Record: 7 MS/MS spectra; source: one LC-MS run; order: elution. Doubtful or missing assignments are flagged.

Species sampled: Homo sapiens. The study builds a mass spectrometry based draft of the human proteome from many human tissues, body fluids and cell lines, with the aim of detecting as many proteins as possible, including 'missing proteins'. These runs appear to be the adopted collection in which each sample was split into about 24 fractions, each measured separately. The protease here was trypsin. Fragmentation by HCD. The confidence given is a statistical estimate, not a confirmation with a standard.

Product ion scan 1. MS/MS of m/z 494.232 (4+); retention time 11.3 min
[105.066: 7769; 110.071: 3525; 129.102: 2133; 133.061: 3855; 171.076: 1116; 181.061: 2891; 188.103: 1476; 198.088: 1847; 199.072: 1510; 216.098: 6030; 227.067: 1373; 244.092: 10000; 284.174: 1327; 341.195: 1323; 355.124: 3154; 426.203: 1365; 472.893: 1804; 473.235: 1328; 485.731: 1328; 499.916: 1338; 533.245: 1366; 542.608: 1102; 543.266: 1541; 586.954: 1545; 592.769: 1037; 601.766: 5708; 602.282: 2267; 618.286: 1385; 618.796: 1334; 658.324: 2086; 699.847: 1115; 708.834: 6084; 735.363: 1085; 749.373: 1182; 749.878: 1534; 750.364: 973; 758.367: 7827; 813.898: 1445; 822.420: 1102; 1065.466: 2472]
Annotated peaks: y2 +HK 284.174 | y3 +G 341.195 | y6 +QEH 735.363 | y9 +SQD 1065.466 | y9(2+) 533.245 | y10(2+) +H 601.766 | y12(2+) +TI 708.834 | y12(3+) 472.893 | y13(2+) +V 758.367 | y15(3+) +N[Deamidated]Q 586.954 | b2 +SQ 216.098 | y1-H2O 129.102 | y10-H2O(2+) 592.769 | y13-H2O(2+) 749.373 | y14-NH3(2+) 813.898 | b2-H2O 198.088 | b2-NH3 199.072 | a2 188.103 | internal QN[Deamidated] 244.092 | immonium H 110.071 | y13-H2O(2+) iso1 749.878
Candidate: SQN[Deamidated]QVTIHSQDQEHGHK 0.55; SQNQ[Deamidated]VTIHSQDQEHGHK 0.35; SQNQVTIHSQDQEHGHK selected as M+1 0.10
Taxon: Homo sapiens

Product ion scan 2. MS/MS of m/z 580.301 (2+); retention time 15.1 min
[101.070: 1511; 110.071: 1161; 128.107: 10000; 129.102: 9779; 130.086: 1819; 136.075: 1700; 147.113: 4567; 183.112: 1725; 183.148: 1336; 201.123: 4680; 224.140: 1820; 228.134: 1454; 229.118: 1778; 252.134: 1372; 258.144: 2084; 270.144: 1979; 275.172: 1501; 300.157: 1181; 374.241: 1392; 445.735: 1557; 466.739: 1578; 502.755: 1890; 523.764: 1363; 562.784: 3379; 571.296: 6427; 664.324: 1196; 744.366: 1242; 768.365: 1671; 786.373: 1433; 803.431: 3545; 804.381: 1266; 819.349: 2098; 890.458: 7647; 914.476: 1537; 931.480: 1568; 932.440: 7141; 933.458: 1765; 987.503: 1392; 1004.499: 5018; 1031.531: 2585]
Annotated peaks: y1 +K 147.113 | y2 +Q 275.172 | y3 +V 374.241 | y7 803.431 | y8 +S 890.458 | y8(2+) 445.735 | y9 +N 1004.499 | y9(2+) 502.755 | b2 +[Acetyl]-LN 270.144 | b7 786.373 | y1-H2O 129.102 | y1-NH3 130.086 | y2-NH3 258.144 | b2-H2O 252.134 | a1 128.107 | p-H2O(2+) 571.296 | internal VQ 228.134 | immonium Q 101.070
Candidate: [Acetyl]-LNSGEKDVQK 0.99
Calculated mass: 1158.5881 Da; Bond coverage: 6 of 9; Taxon: Homo sapiens

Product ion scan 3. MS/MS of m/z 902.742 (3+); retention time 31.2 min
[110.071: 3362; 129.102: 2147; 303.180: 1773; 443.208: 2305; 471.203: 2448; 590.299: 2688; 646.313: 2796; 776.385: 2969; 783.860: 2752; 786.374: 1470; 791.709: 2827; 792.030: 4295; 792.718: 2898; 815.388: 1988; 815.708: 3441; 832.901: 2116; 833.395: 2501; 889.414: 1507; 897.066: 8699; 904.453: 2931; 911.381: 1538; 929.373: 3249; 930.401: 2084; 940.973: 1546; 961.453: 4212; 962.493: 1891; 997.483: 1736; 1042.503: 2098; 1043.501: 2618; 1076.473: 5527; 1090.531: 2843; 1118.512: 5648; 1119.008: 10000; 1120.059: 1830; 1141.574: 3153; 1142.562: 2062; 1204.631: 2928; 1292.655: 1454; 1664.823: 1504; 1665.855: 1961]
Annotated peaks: y2 +QR 303.180 | y5 +GTE 590.299 | y9 961.453 | y10 +D 1076.473 | y12(2+) +SK 646.313 | y16(2+) 889.414 | y21(2+) 1118.512 | b4 471.203 | b9 929.373 | b18(2+) 930.401 | b9-H2O 911.381 | a4 443.208 | p-NH3(3+) 897.066 | immonium H 110.071 | y21(2+) iso1 1119.008
Candidate: FN[Deamidated]AHGDANTIVC[Carbamidomethyl]NSKDGGAWGTEQR 0.75; FNAHGDANTIVC[Carbamidomethyl]NSKDGGAWGTEQR selected as M+1 0.10; something else 0.15
Taxon: Homo sapiens

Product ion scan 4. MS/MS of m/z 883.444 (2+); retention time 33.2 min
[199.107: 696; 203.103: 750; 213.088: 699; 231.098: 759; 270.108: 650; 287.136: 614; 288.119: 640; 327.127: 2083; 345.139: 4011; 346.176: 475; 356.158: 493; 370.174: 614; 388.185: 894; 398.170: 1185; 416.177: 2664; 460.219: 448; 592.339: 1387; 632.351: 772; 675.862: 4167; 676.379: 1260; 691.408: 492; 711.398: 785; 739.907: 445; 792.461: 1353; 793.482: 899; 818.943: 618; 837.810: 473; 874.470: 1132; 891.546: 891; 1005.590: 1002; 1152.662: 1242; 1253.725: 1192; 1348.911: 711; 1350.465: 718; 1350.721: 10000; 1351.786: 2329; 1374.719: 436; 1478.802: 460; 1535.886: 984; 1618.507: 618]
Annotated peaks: y5 592.339 | y6 +V 691.408 | y7 +T 792.461 | y10 +FNV 1152.662 | y12 +PT 1350.721 | y12(2+) 675.862 | y13(2+) +A 711.398 | y14 +G 1478.802 | y14(2+) 739.907 | y16(2+) +TG 818.943 | b2 +[Acetyl]-ST 231.098 | b3 +G 288.119 | b4 +G 345.139 | b5 +A 416.177 | b2-H2O 213.088 | b3-H2O 270.108 | b4-H2O 327.127 | b5-H2O 398.170 | a2 203.103 | a5 388.185 | p-H2O(2+) 874.470 | internal TGGA 287.136
Candidate: [Acetyl]-STGGAPTFNVTVTKTDK 0.90
Calculated mass: 1764.8894 Da; Bond coverage: 9 of 16; Taxon: Homo sapiens

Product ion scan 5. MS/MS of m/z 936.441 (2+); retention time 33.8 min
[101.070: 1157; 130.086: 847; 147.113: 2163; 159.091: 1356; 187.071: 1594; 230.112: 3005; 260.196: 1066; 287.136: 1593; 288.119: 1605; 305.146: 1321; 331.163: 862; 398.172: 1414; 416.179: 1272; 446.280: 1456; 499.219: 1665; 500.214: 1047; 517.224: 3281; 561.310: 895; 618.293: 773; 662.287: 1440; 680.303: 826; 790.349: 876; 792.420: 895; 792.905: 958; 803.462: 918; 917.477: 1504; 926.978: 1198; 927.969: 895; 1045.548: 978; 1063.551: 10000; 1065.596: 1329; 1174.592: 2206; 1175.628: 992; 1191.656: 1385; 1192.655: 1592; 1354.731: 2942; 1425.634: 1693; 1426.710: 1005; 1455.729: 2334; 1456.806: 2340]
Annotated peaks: y1 +K 147.113 | y2 +I 260.196 | y3 +W 446.280 | y4 +D 561.310 | y8 1063.551 | y11 +TYQ 1455.729 | b2 +AD 187.071 | b3 +T 288.119 | b4 +Q 416.179 | b5 +T 517.224 | b12 1425.634 | y1-NH3 130.086 | y8-H2O 1045.548 | y9-NH3 1174.592 | b4-H2O 398.172 | b5-H2O 499.219 | b6-H2O 662.287 | b7-H2O 790.349 | internal TQ 230.112 | internal TQT 331.163 | internal PYNKD 618.293 | immonium Q 101.070 | immonium W 159.091
Candidate: ADTQTYQPYNKDWIK selected as M+1 0.90
Calculated mass: 1869.8897 Da; Bond coverage: 9 of 14; Taxon: Homo sapiens

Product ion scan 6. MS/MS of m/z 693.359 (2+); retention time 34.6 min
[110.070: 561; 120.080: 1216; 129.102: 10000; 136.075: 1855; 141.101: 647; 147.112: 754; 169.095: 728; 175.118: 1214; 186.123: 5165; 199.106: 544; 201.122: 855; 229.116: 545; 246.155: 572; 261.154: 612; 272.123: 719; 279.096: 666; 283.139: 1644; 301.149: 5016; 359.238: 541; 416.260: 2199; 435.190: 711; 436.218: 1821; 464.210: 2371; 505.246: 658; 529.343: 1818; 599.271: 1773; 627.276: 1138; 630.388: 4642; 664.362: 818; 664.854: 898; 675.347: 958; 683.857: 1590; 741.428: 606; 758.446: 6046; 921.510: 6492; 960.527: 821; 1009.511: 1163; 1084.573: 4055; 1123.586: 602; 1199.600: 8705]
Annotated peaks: y1 +R 175.118 | y2 +A 246.155 | y3 +L 359.238 | y4 +G 416.260 | y5 +L 529.343 | y6 +T 630.388 | y7 +Q 758.446 | y8 +Y 921.510 | y9 +Y 1084.573 | y10 +D 1199.600 | b2 +GK 186.123 | b3 +D 301.149 | b4 +Y 464.210 | b5 +Y 627.276 | y7-NH3 741.428 | b2-NH3 169.095 | b3-H2O 283.139 | a4 436.218 | p-H2O(2+) 683.857 | internal DY 279.096 | immonium Y 136.075
Candidate: GKDYYQTLGLAR selected as M+1 0.90
Calculated mass: 1383.7147 Da; Bond coverage: 10 of 11; Taxon: Homo sapiens

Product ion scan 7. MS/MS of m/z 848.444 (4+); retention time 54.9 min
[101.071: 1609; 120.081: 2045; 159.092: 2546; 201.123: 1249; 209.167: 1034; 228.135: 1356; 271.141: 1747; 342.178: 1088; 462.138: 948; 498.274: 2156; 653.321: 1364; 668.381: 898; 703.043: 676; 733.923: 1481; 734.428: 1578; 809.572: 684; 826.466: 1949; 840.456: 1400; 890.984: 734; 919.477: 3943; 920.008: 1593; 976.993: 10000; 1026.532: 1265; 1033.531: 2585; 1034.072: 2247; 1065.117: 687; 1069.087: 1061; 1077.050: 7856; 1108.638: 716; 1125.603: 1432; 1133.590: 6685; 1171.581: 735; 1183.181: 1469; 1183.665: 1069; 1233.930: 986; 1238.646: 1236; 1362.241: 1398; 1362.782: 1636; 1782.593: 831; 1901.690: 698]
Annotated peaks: y9 1108.638 | y16(2+) 890.984 | y17(2+) +G 919.477 | y18(2+) +D 976.993 | y19(2+) +I 1033.531 | y20(2+) +S 1077.050 | y21(2+) +L 1133.590 | b3 +AAQ 271.141 | b4 +A 342.178 | b6 +GV 498.274 | b8 +AV 668.381 | b13 1238.646 | y7-H2O 840.456 | internal LS 201.123 | internal AGV 228.135 | immonium Q 101.071 | immonium W 159.092
Candidate: AAQAGVAVGDWVLSIDGENAGSLTHIEAQNKIR 0.90
Calculated mass: 3389.7328 Da; Bond coverage: 11 of 32; Taxon: Homo sapiens